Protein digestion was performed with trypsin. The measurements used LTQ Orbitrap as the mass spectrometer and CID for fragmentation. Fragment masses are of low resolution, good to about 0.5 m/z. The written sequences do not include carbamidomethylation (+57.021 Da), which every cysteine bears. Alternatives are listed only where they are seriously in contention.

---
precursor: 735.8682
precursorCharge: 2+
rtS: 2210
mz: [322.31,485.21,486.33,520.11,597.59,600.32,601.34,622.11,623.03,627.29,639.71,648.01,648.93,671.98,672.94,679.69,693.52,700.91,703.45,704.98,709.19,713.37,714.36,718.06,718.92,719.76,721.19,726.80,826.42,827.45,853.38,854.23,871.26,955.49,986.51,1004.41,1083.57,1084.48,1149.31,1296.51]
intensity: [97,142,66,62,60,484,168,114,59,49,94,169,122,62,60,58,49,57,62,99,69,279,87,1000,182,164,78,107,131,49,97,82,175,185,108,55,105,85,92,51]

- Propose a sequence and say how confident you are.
  GTTQQELLDYFR
Certainty: 0.99

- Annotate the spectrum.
  322.31 y2
485.21 y3
600.32 y4
713.37 y5
826.42 y6
955.49 y7
1083.57 y8
986.51 b9
1296.51 b11
648.01 y10-H2O^2
627.29 b6-H2O
853.38 b8-H2O
726.80 prec-H2O^2
601.34 y4 13C
714.36 y5 13C
827.45 y6 13C
1084.48 y8 13C